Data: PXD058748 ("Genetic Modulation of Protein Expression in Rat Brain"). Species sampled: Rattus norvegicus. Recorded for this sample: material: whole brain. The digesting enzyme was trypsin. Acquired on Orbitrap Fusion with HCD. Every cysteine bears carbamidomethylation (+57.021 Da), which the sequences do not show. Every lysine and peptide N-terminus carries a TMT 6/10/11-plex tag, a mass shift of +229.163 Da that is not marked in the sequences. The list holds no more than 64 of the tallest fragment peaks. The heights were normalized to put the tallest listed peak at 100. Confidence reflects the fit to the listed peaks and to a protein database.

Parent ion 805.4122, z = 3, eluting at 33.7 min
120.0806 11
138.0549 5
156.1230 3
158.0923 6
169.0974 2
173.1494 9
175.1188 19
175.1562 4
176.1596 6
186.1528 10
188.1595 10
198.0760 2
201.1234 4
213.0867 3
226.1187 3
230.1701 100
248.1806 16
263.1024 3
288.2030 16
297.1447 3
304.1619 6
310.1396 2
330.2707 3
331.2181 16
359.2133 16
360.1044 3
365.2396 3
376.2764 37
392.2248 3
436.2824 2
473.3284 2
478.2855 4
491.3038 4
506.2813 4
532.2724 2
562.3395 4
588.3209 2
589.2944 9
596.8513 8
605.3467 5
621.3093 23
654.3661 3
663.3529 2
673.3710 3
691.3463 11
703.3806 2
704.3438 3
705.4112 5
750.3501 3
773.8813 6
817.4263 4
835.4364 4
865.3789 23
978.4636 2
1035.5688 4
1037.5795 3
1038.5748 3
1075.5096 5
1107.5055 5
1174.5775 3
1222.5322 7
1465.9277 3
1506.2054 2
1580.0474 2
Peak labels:
immonium F	120.08
cleaved tag	230.17
a1	331.22
b1	359.21
internal-DED	360.10
y1	376.28
a2	478.29
y2	491.30
b2	506.28
y3-NH3	588.32
y6++	596.85
y3	605.35
b3	621.31
y7++	654.37
internal-EDKT	703.38
b4	750.35
y5-H2O	817.43
y5	835.44
b5	865.38
b6	978.46
b7	1107.51
b8	1222.53
Possible sequences:
#1 EFDEDLEDKTENDK (high)
PTMs: only the fixed ones
Molecular formula: C95[13C]12H167N20[15N]3O39
Calculated monoisotopic mass: 2413.2105 Da
Mass error: +1.8 ppm
Bonds covered: 12 of 13
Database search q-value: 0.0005
Likely also present: GSSETPATDVFSSTEEGEK (3+, m/z 806.06): y3 562.34, b5 691.35, b9 1075.51, b10 1174.58